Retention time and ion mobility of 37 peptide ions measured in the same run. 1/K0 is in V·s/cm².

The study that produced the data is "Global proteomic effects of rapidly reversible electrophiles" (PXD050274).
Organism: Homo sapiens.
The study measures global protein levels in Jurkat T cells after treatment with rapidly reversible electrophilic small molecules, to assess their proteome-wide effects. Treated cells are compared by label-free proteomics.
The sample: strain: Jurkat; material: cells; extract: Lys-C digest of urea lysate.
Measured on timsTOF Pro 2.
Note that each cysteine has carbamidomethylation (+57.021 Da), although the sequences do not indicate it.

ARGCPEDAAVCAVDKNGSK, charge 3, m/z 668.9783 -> 1/K0 0.922, RT 19.2 min
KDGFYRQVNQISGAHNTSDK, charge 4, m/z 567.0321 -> 1/K0 0.848, RT 20.4 min
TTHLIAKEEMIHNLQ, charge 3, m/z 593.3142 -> 1/K0 0.876, RT 25.6 min
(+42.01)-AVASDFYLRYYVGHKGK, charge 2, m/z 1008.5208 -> 1/K0 1.188, RT 35.0 min
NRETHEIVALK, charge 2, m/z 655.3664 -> 1/K0 0.925, RT 19.1 min
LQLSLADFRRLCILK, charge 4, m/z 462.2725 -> 1/K0 0.742, RT 41.3 min
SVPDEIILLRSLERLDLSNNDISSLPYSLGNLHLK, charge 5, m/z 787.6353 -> 1/K0 1.008, RT 50.5 min
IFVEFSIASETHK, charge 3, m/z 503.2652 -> 1/K0 0.801, RT 34.5 min
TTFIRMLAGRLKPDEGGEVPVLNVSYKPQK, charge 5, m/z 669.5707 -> 1/K0 0.959, RT 37.2 min
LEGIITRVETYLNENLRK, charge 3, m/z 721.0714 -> 1/K0 0.913, RT 43.7 min
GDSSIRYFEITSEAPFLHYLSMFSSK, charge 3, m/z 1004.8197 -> 1/K0 1.041, RT 50.8 min
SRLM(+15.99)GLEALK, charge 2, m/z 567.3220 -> 1/K0 0.916, RT 25.3 min
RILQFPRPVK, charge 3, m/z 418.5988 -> 1/K0 0.775, RT 24.9 min
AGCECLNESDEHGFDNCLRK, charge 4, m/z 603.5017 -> 1/K0 0.840, RT 23.2 min
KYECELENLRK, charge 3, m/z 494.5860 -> 1/K0 0.773, RT 21.4 min
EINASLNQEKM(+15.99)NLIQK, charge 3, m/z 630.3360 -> 1/K0 0.936, RT 28.1 min
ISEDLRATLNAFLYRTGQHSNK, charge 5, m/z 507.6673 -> 1/K0 0.792, RT 38.7 min
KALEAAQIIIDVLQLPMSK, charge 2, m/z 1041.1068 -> 1/K0 1.241, RT 54.3 min
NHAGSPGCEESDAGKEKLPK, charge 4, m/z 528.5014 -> 1/K0 0.808, RT 15.4 min
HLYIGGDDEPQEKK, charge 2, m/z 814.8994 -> 1/K0 1.044, RT 19.3 min
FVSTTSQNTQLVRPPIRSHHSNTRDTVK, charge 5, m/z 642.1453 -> 1/K0 0.906, RT 19.6 min
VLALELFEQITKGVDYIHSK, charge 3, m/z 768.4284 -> 1/K0 1.001, RT 50.3 min
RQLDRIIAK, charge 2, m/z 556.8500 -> 1/K0 0.878, RT 18.2 min
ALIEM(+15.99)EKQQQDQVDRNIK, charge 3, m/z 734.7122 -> 1/K0 0.947, RT 21.4 min
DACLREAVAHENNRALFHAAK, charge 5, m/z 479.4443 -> 1/K0 0.789, RT 23.4 min
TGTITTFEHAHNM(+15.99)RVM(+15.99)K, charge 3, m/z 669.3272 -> 1/K0 0.883, RT 18.3 min
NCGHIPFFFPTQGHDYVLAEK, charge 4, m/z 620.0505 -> 1/K0 0.869, RT 32.6 min
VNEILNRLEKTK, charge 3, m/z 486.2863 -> 1/K0 0.739, RT 25.7 min
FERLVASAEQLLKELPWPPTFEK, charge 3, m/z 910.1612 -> 1/K0 1.059, RT 52.0 min
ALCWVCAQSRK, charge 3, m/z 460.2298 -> 1/K0 0.735, RT 24.9 min
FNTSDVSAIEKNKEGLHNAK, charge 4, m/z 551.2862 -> 1/K0 0.839, RT 23.2 min
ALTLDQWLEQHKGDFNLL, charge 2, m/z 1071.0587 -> 1/K0 1.205, RT 47.6 min
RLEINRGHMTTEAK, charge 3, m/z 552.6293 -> 1/K0 0.836, RT 16.8 min
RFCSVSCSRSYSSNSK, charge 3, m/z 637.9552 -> 1/K0 0.869, RT 15.9 min
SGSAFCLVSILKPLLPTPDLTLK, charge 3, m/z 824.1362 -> 1/K0 0.945, RT 53.6 min
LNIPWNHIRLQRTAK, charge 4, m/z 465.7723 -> 1/K0 0.753, RT 29.2 min
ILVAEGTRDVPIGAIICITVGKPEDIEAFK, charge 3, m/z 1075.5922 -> 1/K0 1.215, RT 45.3 min